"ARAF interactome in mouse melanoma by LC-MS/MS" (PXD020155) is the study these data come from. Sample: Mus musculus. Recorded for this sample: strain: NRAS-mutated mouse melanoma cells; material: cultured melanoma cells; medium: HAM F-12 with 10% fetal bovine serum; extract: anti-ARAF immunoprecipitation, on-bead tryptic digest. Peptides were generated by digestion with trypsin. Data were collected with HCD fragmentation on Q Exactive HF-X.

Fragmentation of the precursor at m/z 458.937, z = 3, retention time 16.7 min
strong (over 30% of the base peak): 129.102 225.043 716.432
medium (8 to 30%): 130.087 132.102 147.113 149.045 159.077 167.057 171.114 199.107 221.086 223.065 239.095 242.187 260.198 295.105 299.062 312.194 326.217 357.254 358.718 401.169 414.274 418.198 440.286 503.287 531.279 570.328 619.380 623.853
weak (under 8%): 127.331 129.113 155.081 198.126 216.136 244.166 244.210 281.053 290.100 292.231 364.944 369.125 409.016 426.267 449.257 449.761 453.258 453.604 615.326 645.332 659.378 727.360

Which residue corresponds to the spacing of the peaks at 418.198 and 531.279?
The residue mass of leucine or isoleucine (L/I) is 113.084, which matches the gap of 113.081.

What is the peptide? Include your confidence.
KSSDIKPGLSSKK (secure, 99%)

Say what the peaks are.
147.113,y1
619.380,y6
716.432,y7
358.718,y7 2+
623.853,y12 2+
216.136,b2
418.198,b4
531.279,b5
659.378,b6
129.102,y1-H2O
130.087,y1-NH3
198.126,b2-H2O
199.107,b2-NH3
401.169,b4-NH3
503.287,a5
453.258,parent-NH3 3+
290.100,internal SSD
570.328,internal PGLSSK

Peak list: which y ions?
y1, y6, y7 and y12.

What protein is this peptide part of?
FMR1-interacting protein NUFIP2 (Nufip2, Q5F2E7), residues 302 to 314.

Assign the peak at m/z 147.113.
The ion y1 gives the peak at m/z 147.113; it corresponds to the last residue (K), charge 1+.

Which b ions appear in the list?
b2, b4, b5 and b6.